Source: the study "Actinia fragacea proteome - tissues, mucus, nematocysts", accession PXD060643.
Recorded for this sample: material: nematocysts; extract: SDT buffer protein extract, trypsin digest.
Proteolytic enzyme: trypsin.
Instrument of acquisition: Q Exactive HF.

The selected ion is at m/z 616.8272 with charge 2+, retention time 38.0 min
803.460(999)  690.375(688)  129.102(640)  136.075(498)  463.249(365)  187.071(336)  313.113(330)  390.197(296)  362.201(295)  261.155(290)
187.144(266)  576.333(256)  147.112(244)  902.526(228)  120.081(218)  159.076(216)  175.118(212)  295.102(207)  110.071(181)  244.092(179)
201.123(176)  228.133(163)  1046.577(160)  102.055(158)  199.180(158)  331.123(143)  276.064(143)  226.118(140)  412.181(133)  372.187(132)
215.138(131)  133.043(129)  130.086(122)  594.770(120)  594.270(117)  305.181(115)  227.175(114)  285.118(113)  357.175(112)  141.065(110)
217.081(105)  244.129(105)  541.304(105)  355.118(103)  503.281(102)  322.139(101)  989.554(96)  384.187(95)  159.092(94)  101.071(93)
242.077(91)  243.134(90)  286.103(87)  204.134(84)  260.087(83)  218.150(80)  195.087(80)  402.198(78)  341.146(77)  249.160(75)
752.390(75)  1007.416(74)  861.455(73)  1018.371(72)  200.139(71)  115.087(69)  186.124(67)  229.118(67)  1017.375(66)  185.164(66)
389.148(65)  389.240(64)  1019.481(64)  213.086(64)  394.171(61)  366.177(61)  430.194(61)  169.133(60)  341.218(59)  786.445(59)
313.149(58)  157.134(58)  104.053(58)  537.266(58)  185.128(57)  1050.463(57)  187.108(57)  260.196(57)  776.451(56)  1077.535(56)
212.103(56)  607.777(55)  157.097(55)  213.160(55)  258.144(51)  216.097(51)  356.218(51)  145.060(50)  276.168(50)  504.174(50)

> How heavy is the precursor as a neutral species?
Using (m/z − 1.00728) × 2, the mass is 1231.640 Da.

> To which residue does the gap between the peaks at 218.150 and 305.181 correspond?
Observed difference: 87.031. Matching residue: serine (S). Residue mass: 87.032.

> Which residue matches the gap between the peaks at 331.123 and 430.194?
The spacing of 99.071 matches valine (V), whose residue mass is 99.068.

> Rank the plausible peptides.
ADGSVLNLTGSAK [99%]

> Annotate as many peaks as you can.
[(129.102, "y1-H2O"), (130.086, "y1-NH3"), (147.112, "y1"), (159.076, "a2"), (187.071, "b2"), (200.139, "y2-H2O"), (201.123, "y2-NH3"), (216.097, "a3"), (218.150, "y2"), (226.118, "internal-GSV-H2O"), (242.077, "internal-DGS-H2O"), (244.092, "b3"), (244.129, "internal-GSV"), (260.087, "internal-DGS"), (305.181, "y3"), (313.113, "b4-H2O"), (331.123, "b4"), (341.218, "internal-LNL"), (362.201, "y4"), (402.198, "a5"), (412.181, "b5-H2O"), (430.194, "b5"), (463.249, "y5"), (576.333, "y6"), (690.375, "y7"), (752.390, "b8-H2O"), (803.460, "y8"), (902.526, "y9"), (989.554, "y10"), (1046.577, "y11")]